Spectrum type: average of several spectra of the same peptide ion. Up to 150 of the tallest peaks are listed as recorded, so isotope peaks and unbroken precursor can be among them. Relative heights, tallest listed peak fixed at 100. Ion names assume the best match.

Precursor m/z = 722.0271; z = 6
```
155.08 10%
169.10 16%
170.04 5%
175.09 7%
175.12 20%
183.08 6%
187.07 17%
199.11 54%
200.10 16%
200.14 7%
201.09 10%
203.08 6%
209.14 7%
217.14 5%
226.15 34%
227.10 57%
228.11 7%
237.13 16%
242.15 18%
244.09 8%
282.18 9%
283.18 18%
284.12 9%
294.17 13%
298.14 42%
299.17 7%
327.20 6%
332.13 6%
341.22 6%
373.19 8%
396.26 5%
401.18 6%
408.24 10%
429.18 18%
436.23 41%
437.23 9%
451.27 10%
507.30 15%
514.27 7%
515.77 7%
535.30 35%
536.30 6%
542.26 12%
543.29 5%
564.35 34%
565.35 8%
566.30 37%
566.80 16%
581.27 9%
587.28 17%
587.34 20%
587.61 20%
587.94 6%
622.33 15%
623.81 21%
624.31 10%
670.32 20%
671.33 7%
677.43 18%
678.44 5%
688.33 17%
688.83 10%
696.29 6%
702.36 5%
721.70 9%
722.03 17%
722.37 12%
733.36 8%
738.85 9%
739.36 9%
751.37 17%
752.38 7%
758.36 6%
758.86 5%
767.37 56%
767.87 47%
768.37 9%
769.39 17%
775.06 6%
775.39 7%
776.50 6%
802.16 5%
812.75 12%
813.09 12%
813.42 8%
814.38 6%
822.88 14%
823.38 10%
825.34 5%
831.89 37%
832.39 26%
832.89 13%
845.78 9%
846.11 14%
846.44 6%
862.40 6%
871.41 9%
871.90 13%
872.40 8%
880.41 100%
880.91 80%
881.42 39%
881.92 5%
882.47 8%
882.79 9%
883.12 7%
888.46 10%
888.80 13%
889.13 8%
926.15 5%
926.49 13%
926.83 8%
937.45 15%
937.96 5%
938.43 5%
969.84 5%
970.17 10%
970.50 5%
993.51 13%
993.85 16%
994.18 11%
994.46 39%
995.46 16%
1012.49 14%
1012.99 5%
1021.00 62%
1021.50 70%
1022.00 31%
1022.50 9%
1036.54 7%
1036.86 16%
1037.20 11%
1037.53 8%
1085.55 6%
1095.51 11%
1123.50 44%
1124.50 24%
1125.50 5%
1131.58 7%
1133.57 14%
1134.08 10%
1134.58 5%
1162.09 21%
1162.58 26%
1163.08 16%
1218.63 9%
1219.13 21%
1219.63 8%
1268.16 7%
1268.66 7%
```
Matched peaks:
y1 +R: 175.12
y5: 587.34
y5++: 294.17
y6 +D: 702.36
y9++ +AKE: 515.77
y10 +T: 1131.58
y10++: 566.30
y11++ +D: 623.81
y12++ +E: 688.33
y13++ +T: 738.85
y14++ +G: 767.37
y15++ +E: 831.89
y16+++ +P: 587.28
y19++ +PAL: 1021.00
y21++ +PK: 1133.57
y22++ +G: 1162.09
y22+++: 775.06
y23++ +L: 1218.63
y23+++: 812.75
y24++ +V: 1268.16
y24+++: 845.78
y25+++ +Q: 888.46
y26+++ +L: 926.15
y27+++ +M: 969.84
y28+++ +A: 993.51
y29+++ +E: 1036.54
y39^6: 688.83
b2 +AQ: 200.10
b3 +V: 299.17
b4 +H: 436.23
b5 +V: 535.30
b6 +S: 622.33
b7 +E: 751.37
b8 +E: 880.41
b10 +GG: 994.46
b11 +E: 1123.50
y7-NH3: 814.38
y14-H2O++: 758.36
y15-H2O++: 822.88
y16-H2O++: 871.41
y16-NH3++: 871.90
b2-NH3: 183.08
b7-H2O: 733.36
b8-H2O: 862.40
a4: 408.24
a5: 507.30
a11: 1095.51
precursor^6: 722.03
internal GP: 155.08
internal PA: 169.10
internal AM-CO: 175.09
internal EG: 187.07
internal EP-CO: 199.11
internal AK: 200.14
internal EA: 201.09
internal AM: 203.08
internal VH-CO: 209.14
internal PK: 226.15
internal EP: 227.10
internal VH: 237.13
internal LQ: 242.15
internal EGG: 244.09
internal PAL: 282.18
internal GPK: 283.18
internal GEP: 284.12
internal PEA: 298.14
internal EAM: 332.13
internal LQV: 341.22
internal MLQ: 373.19
internal LGPK: 396.26
internal PEAM: 429.18
internal PEAML: 542.26
internal PEAMLQ: 670.32
internal EP iso1: 228.11
b4 iso1: 437.23
b5 iso1: 536.30
y10++ iso1: 566.80
y16+++ iso1: 587.61
y16+++ iso2: 587.94
y11++ iso1: 624.31
internal PEAMLQ iso1: 671.33
y13++ iso1: 739.36
b7 iso1: 752.38
y14-H2O++ iso1: 758.86
y14++ iso1: 767.87
y14++ iso2: 768.37
y22+++ iso1: 775.39
y23+++ iso1: 813.09
y23+++ iso2: 813.42
y15-H2O++ iso1: 823.38
y15++ iso1: 832.39
y15++ iso2: 832.89
y24+++ iso1: 846.11
y24+++ iso2: 846.44
y16-NH3++ iso1: 872.40
b8 iso1: 881.42
y25+++ iso1: 888.80
y25+++ iso2: 889.13
y26+++ iso1: 926.49
y26+++ iso2: 926.83
y27+++ iso1: 970.17
y27+++ iso2: 970.50
y28+++ iso1: 993.85
y28+++ iso2: 994.18
b10 iso1: 995.46
y19++ iso1: 1021.50
y19++ iso2: 1022.00
y19++ iso3: 1022.50
y29+++ iso1: 1036.86
y29+++ iso2: 1037.20
y29+++ iso3: 1037.53
b11 iso1: 1124.50
b11 iso2: 1125.50
y21++ iso1: 1134.08
y21++ iso2: 1134.58
y22++ iso1: 1162.58
y22++ iso2: 1163.08
y23++ iso1: 1219.13
y23++ iso2: 1219.63
y24++ iso1: 1268.66
Rank 1: AQVHVSEEGGEPEAMLQVLGPKPALPEGTEDTAKEDAANRR [secure, 99%]
Mods: none; Elemental formula: C182H296N54O66S; Theoretical neutral mass: 4326.1186 Da; Bond coverage: 30 of 40; Source protein: Gelsolin (Gsn, P13020); Species: Mus musculus

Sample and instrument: Material from Mus musculus was analysed. Spectra were acquired by HCD fragmentation.